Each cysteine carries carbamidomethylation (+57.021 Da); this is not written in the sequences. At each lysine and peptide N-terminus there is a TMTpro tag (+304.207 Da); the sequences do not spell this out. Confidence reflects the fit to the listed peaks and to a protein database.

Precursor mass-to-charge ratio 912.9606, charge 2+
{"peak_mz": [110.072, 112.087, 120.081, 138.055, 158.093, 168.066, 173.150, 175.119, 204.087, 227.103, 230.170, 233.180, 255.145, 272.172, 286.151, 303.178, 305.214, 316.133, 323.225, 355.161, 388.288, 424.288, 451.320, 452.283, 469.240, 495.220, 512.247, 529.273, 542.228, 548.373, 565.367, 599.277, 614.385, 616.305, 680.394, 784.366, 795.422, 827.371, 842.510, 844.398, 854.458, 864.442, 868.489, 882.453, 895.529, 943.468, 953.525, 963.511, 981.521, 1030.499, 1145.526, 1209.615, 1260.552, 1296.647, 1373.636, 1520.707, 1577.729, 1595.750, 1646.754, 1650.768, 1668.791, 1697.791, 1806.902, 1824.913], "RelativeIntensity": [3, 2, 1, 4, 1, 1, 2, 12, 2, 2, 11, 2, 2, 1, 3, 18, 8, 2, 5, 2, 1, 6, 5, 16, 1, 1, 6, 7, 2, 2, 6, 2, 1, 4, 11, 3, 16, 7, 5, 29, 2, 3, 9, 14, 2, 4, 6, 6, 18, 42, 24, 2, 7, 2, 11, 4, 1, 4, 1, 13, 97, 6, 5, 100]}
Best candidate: FLDDSVPMSPEQR (confident)
Elemental formula: C73[13C]7H126N18[15N]2O26S
Calculated monoisotopic mass: 1823.9048 Da
Error: +1.0 ppm
Protein match: Uncharacterized protein LOC103054308 (LOC103054308, A0A9F2MXA2)
Position in protein: 136-148
Measured neutral mass: 1823.907 Da
Stretches of unproven order: P7-M8, P10-E11
Peak assignments: imm. R-NH3 (112.087); imm. F (120.081); y1-NH3 (158.093); y1 (175.119); int(PE) (227.103); y2-NH3 (286.151); y2 (303.178); whole tag (305.214); int(PMS) (316.133); int(PEQ) (355.161); a1 (424.288); b1 (452.283); y4-NH3 (512.247); y4 (529.273); int(PMSPE) (542.228); b2 (565.367); y5-NH3 (599.277); y5 (616.305); b3 (680.394); b4 (795.422); y7-NH3 (827.371); y7 (844.398); a5 (854.458); b5-H2O (864.442); b5 (882.453); y8 (943.468); a6 (953.525); b6-H2O (963.511); b6 (981.521); y9 (1030.499); y10 (1145.526); b8 (1209.615); y11 (1260.552); b9 (1296.647); y12 (1373.636); p (1824.913)

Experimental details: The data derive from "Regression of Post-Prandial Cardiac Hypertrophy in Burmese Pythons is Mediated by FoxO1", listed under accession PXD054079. The biological source of the sample is Python bivittatus. Peptides were produced with trypsin as the protease. Spectra from Q Exactive HF-X. The software merged each recognised isotope cluster into one peak at charge 1.